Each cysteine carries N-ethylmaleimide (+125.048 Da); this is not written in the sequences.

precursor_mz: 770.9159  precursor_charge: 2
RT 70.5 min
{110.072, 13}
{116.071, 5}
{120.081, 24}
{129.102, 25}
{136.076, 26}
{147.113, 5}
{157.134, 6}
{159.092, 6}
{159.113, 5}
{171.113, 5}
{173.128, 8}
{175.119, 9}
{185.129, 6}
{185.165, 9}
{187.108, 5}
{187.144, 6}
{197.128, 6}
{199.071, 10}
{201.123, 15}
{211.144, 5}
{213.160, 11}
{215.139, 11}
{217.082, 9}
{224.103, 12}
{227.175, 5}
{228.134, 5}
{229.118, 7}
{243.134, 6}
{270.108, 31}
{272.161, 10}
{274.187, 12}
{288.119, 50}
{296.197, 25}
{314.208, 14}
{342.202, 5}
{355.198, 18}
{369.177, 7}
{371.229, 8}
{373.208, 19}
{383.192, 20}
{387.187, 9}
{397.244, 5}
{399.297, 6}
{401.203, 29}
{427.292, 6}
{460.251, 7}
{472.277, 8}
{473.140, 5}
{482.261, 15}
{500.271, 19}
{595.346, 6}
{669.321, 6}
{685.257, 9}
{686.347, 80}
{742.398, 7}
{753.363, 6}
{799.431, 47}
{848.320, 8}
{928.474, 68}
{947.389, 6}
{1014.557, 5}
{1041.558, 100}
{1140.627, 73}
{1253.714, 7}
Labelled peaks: 1041.558 y(9), 686.347 y(6), 1140.627 y(10), 928.474 y(8), 288.119 b(3), 799.431 y(7), 270.108 b(3)-H2O, 401.203 b(4), 383.192 b(4)-H2O, 500.271 b(5), 373.208 a(4), 201.123 int EV-CO, 482.261 b(5)-H2O, 274.187 y(2), 215.139 int IE-CO, 213.160 int IV, 199.071 b(2)-H2O, 272.161 int SAI, 175.119 y(1), 185.165 int IV-CO, 217.082 b(2), 472.277 a(5), 371.229 int SAIV, 460.251 y(4), 1253.714 y(11), 229.118 int EV, 742.398 b(7), 243.134 int IE, 669.321 y(6)-NH3, 595.346 b(6)-H2O, 185.129 int AI, 157.134 int AI-CO, 342.202 int VIE, 211.144 int LP
Possible identities:
* ESAIVIELPEGEVR | 99%
Error: +1.8 ppm
Matched intensity: 71%
Bonds covered: 10 of 13
From protein: Vitellogenin-2 (vit-2, P05690)
Location: 1404-1417
Organism: Caenorhabditis elegans
Specificity: one end was not made by the enzyme

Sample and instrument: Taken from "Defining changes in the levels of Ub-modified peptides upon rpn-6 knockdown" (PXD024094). Species: Caenorhabditis elegans. Experimental condition: material: whole worms; genotype: wild type; time: day 5 of adulthood; extract: diGly (K-ε-GG) peptide enrichment; treatment: rpn-6 RNAi. Digestion was done with trypsin. The measurements used Q Exactive HF as the mass spectrometer and HCD for fragmentation.